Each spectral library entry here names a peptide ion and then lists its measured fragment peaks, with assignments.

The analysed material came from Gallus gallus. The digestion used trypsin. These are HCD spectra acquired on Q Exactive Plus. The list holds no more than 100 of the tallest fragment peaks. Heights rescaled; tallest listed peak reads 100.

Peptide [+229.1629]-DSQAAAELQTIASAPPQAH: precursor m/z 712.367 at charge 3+
101.0712  11 = immonium Q
102.0553  7 = immonium E
110.0714  8 = immonium H
115.0866  3
120.0807  5
136.0758  14
155.0811  6
156.0767  10 = y1
159.0912  5
169.1333  6
175.1188  4
175.1554  3
176.1599  4
181.0971  4
187.1441  5
188.1592  4
201.0864  9
212.1030  11
213.0866  4
215.1386  4
226.1185  8
227.1135  6 = y2
230.1698  56 = cleaved tag
242.1494  7
248.1801  7
273.2111  3
297.1544  4 = int(PQA)
301.2069  4
301.2438  5
316.1656  5
323.1708  10 = int(PPQ)
325.1870  7
329.2378  5
343.2547  5
351.6835  20
376.2749  40
387.2034  14
393.2327  6
394.2076  13 = int(APPQ)
412.2172  12
433.2958  5
442.3227  4
451.7206  10
452.2239  15 = y4
495.8094  5
504.3341  11
505.3209  8
508.2690  4
515.7599  8
530.2937  5
539.3263  6
549.2760  70 = y5
560.2844  7 = b3
589.3574  7
594.3466  6
603.3552  14
613.8147  11
615.3652  4
618.3954  6
620.3173  13 = y6
622.8208  8
631.3229  17 = b4
645.8969  3
651.4028  7
659.8946  6
667.3955  13
678.9355  15
679.9360  100
687.3489  4
691.3554  6
693.3542  11
695.4131  6
702.3616  25 = b5
702.9150  4
703.3859  5
703.4056  5
707.0811  6
707.3454  6 = y7
747.4386  6
748.3794  14
759.9302  6
773.3978  24 = b6
778.3768  10 = y8
806.4406  10
814.4577  4
818.4813  8
874.4393  4 = y9-NH3
902.4390  57 = b7
910.5290  7
973.4923  11
989.5623  4
990.5576  6
992.5010  4
1015.5270  18 = b8
1030.5051  9
1201.7341  6
1226.6111  6 = b10-H2O
1264.7321  4
1265.7458  10
1266.7234  11
Assignment confidence: 0.99

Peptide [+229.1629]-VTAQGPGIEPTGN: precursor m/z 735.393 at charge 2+
102.8417  3
110.0714  2
120.2830  3
120.2911  4
133.0606  26 = y1
136.0753  3
155.0810  7 = int(GP)
159.0764  10 = int(TG)
171.1124  37 = int(GI)
173.0555  12 = y2-NH3
175.1187  3
181.0969  11 = int(PT-H2O)
190.0823  19 = y2
199.1075  46 = int(PT)
209.0921  7 = int(EP-H2O)
212.1027  7 = int(GPG)
227.1009  2 = int(EP)
229.1691  2
230.1697  18 = cleaved tag
238.1179  17 = int(PTG-H2O)
240.1697  10
243.1338  2 = int(IE)
248.1794  3
256.0960  2
256.1286  13 = int(PTG)
257.0880  10
268.1644  4 = int(PGI)
273.1194  9 = y3-H2O
274.1026  9 = y3-NH3
274.1366  3
283.1034  2
291.1290  31 = y3
292.1288  5
295.1385  2
297.1920  4
301.1130  10
301.2438  7 = a1
310.1399  5
321.1544  4
323.1330  4
329.2388  22 = b1
343.7058  5
345.1943  2
349.1501  8
367.1613  4
370.1712  10 = y4-H2O
371.1552  21 = y4-NH3
376.2782  2
386.2582  2
388.1819  100 = y4
392.2311  3
397.2061  7 = int(PGIE)
408.2222  3
411.7365  6
412.2278  3
420.7415  4
430.2859  21 = b2
436.2191  3
454.2263  3
454.2824  8
457.2957  4
459.2763  5
463.2906  2
473.3275  9 = a3
477.2841  2
483.3106  6 = b3-H2O
493.2491  2
499.2141  4 = y5-H2O
501.3232  30 = b3
517.2235  3 = y5
518.3470  6
532.8051  2
578.3487  2
601.3845  12 = a4
606.3417  5
628.3726  3
629.3810  64 = b4
658.4065  2 = a5
669.3751  4 = b5-NH3
685.4073  2
686.4024  60 = b5
707.3896  2
726.3773  3
812.4769  6 = a7
823.4406  5
839.4748  4
840.4755  73 = b7
924.5679  4
925.5639  41 = a8
936.5352  2 = b8-NH3
952.5616  4
953.5584  43 = b8
1003.5402  2
1038.6052  5
1054.6041  16 = a9
1061.2092  2
1065.5653  4
1082.6021  72 = b9
1294.6459  2
1312.6753  2
Assignment confidence: 0.99